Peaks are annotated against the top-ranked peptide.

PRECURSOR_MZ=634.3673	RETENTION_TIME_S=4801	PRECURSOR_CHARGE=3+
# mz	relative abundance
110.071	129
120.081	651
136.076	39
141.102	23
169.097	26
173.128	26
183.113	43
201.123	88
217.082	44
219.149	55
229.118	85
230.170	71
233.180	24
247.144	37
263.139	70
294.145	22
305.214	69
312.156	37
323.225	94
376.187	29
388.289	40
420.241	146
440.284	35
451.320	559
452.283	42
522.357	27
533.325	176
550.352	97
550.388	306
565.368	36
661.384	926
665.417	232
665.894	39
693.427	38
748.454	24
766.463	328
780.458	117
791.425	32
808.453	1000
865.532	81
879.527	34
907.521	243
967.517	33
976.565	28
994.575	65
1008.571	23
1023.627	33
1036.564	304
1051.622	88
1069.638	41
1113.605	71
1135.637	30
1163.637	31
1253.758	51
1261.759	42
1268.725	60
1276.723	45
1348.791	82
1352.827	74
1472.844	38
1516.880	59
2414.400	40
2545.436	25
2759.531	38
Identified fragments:
y(1) +K(tmtpro) 451.320
y(2) +V 550.388
y(3) +D 665.417
y(4) +T 766.463
y(5) +V 865.532
y(6) +E 994.575
b(1) +(tmtpro)-D 420.241
b(2) +L 533.325
b(3) +Q 661.384
b(4) +F 808.453
b(5) +V 907.521
b(6) +E 1036.564
b(7) +V 1135.637
y(4)-H2O 748.454
y(6)-H2O 976.565
b(4)-NH3 791.425
a(4) 780.458
a(5) 879.527
a(6) 1008.571
int VT-CO 173.128
int VT-H2O 183.113
int VT 201.123
int TD 217.082
int FV-CO 219.149
int VE 229.118
int FV 247.144
int FVE 376.187
Imm-F 120.081
intact tag 305.214
Proposed peptide: (tmtpro)-DLQFVEVTDVK(tmtpro)
Conf.: 0.99
Close rivals: none
Modified residues: a TMTpro tag on the N-terminus and a TMTpro tag on K11
Chemical formula: C74[13C]14H143N15[15N]4O26
Theoretical neutral mass: 1900.0803 Da
Error: -0.1 ppm
Bond coverage: 10 of 10
Organism: Rattus norvegicus
Precursor neutral mass: 1900.080 Da

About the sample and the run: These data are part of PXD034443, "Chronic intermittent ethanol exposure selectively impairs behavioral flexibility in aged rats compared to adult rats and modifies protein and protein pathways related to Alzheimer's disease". The sample was prepared from Rattus norvegicus. The digesting enzyme was trypsin. Instrument for these spectra: Q Exactive HF.